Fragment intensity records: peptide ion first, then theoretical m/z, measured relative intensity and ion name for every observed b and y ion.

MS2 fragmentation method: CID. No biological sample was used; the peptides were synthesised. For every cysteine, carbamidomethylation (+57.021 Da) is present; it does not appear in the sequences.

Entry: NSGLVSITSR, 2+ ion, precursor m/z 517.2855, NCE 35
662.383:100.00% = y6, 563.315:85.01% = y5, 372.188:42.99% = b4, 471.256:42.99% = b5, 832.489:28.00% = y8, 259.104:18.99% = b3, 363.199:17.00% = y3, 476.283:12.00% = y4, 202.082:11.00% = b2, 775.467:9.00% = y7
262.151:7.00% = y2, 558.288:5.00% = b6, 460.264:4.00% = y9^2, 671.372:4.00% = b7, 772.420:4.00% = b8, 175.119:1.00% = y1

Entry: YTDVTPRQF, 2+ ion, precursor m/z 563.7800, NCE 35
547.299:100.00% = y4, 648.346:97.02% = y5, 862.442:56.01% = y7, 479.214:36.01% = b4, 380.145:32.01% = b3, 265.118:23.00% = b2, 580.261:21.00% = b5, 481.241:18.99% = b8^2, 747.415:17.00% = y6, 417.211:5.00% = b7^2
294.145:4.00% = y2, 482.248:4.00% = y8^2, 963.489:4.00% = y8, 450.246:3.00% = y3, 833.415:3.00% = b7, 166.086:2.00% = y1, 324.677:2.00% = y5^2, 961.474:2.00% = b8, 431.725:1.00% = y7^2

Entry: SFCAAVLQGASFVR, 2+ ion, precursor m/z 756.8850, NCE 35
877.424:100.00% = b8, 636.281:91.99% = b6, 1005.482:60.99% = b10, 508.288:60.01% = y4, 764.405:31.01% = y7, 976.557:29.00% = y9, 421.256:24.00% = y3, 1338.651:21.00% = b13, 1092.514:20.00% = b11, 639.835:18.99% = y12^2
579.325:17.00% = y5, 1047.595:15.00% = y10, 537.213:12.00% = b5, 934.445:12.00% = b9, 1118.632:9.00% = y11, 749.365:7.00% = b7, 274.187:6.00% = y2, 1239.583:6.00% = b12, 395.138:5.00% = b3, 713.369:3.00% = y13^2
524.301:2.00% = y10^2, 235.108:1.00% = b2, 1278.662:1.00% = y12

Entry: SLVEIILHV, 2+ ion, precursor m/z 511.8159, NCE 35
453.276:100.00% = b8^2, 822.508:35.01% = y7, 905.545:27.00% = b8, 411.758:25.00% = y7^2, 723.440:22.00% = y6, 481.313:18.99% = y4, 201.123:16.00% = b2, 255.145:10.00% = y2, 542.318:10.00% = b5, 300.192:9.00% = b3
594.397:9.00% = y5, 368.229:8.00% = y3, 429.234:7.00% = b4, 468.300:7.00% = y8^2, 655.403:7.00% = b6, 768.487:7.00% = b7, 297.702:1.00% = y5^2, 362.224:1.00% = y6^2

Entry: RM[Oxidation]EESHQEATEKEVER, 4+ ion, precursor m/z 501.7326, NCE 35
481.567:100.00% = y12^3, 532.273:25.00% = y4, 609.802:20.84% = y10^2, 562.229:18.05% = b4, 672.778:15.28% = b11^2, 403.230:13.89% = y3, 522.214:11.11% = b8^2, 557.733:11.11% = b9^2, 457.693:8.33% = b7^2, 649.261:8.33% = b5
393.664:6.95% = b6^2, 175.119:5.55% = y1, 330.687:5.55% = y5^2, 452.557:5.55% = y11^3, 545.772:5.55% = y9^2, 608.257:5.55% = b10^2, 660.367:5.55% = y5, 736.825:5.55% = b12^2, 304.162:4.17% = y2, 534.567:4.17% = b13^3
567.596:4.17% = y14^3, 395.209:2.78% = y6^2, 433.186:2.78% = b3, 524.581:2.78% = y13^3, 616.607:2.78% = y15^3, 678.331:2.78% = y11^2, 721.847:2.78% = y12^2, 786.320:2.78% = b6

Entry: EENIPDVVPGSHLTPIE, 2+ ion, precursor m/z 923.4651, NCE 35
950.494:100.00% = y9, 1360.711:87.99% = y13, 896.436:54.00% = b8, 849.938:28.00% = b16^2, 1049.563:25.00% = y10, 1050.510:18.99% = b10, 1488.733:18.99% = b14, 486.219:13.00% = b4, 797.368:12.00% = b7, 358.197:9.00% = y3
373.135:7.00% = b3, 794.422:7.00% = y15^2, 680.859:6.00% = y13^2, 853.441:5.00% = y8, 1148.631:5.00% = y11, 793.396:4.00% = b15^2, 796.420:4.00% = y7, 858.944:4.00% = y16^2, 459.245:3.00% = y4, 737.401:3.00% = y14^2
1263.658:3.00% = y12, 993.489:2.00% = b9, 1473.795:2.00% = y14, 572.329:1.00% = y5, 694.346:1.00% = b13^2, 698.299:1.00% = b6, 709.388:1.00% = y6, 1387.685:1.00% = b13

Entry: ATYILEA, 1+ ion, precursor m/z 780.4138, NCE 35
691.366:100.00% = b6, 562.324:49.00% = b5, 449.239:27.00% = b4, 336.155:5.00% = b3, 608.329:5.00% = y5, 445.266:3.00% = y4, 332.182:1.00% = y3

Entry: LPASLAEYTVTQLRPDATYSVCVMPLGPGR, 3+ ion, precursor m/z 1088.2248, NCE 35
1391.189:100.00% = y25^2, 1291.149:60.99% = y23^2, 1355.670:49.00% = y24^2, 1209.617:38.99% = y22^2, 1109.559:37.99% = y20^2, 995.006:32.01% = y18^2, 1159.093:29.00% = y21^2, 1526.765:28.00% = y28^2, 860.413:22.00% = y16^2, 1491.247:21.00% = y27^2
772.428:16.00% = b14^2, 1447.731:16.00% = y26^2, 596.352:15.00% = y6, 727.392:14.00% = y7, 986.491:14.00% = y9, 1544.778:14.00% = b29^2, 938.464:13.00% = y17^2, 1059.035:13.00% = y19^2, 1719.819:12.00% = y16, 1045.556:11.00% = b10
1172.591:10.00% = y11, 845.440:9.00% = b8, 913.986:8.00% = b17^2, 682.377:7.00% = b7, 826.460:7.00% = y8, 1382.688:7.00% = b25^2, 1543.848:7.00% = b14, 1274.663:6.00% = b12, 1146.604:5.00% = b11, 1268.641:5.00% = b23^2
1387.747:5.00% = b13, 1467.741:5.00% = b27^2, 553.334:4.00% = b6, 946.488:4.00% = b9, 1139.092:4.00% = b21^2, 1334.161:4.00% = b24^2, 1507.740:4.00% = y14, 369.213:3.00% = b4, 482.297:3.00% = b5, 718.855:3.00% = y13^2
964.510:3.00% = b18^2, 1436.703:3.00% = y13, 1439.230:3.00% = b26^2, 364.200:2.00% = y7^2, 386.215:2.00% = y4, 499.299:2.00% = y5, 878.467:2.00% = b16^2, 1219.107:2.00% = b22^2, 1335.655:2.00% = y12, 1516.267:2.00% = b28^2
1575.292:2.00% = y29^2, 1640.901:2.00% = b15, 1622.766:1.00% = y15

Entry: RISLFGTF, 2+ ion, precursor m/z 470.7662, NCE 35
775.446:100.00% = b7, 166.086:47.00% = y1, 388.227:37.01% = b7^2, 617.377:30.00% = b5, 324.155:17.00% = y3, 267.134:9.00% = y2, 674.398:9.00% = b6, 357.224:8.00% = b3, 671.340:5.00% = y6, 270.192:3.00% = b2
309.192:1.00% = b5^2

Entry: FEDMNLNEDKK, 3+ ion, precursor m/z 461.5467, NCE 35
553.761:100.00% = y9^2, 618.764:31.01% = b10^2, 277.118:11.00% = b2, 496.247:8.00% = y8^2, 275.208:5.00% = y2, 392.145:3.00% = b3, 430.727:3.00% = y7^2, 633.320:3.00% = y5, 637.229:3.00% = b5, 390.235:2.00% = y3
519.277:2.00% = y4, 523.186:2.00% = b4, 1108.425:2.00% = b9, 147.113:1.00% = y1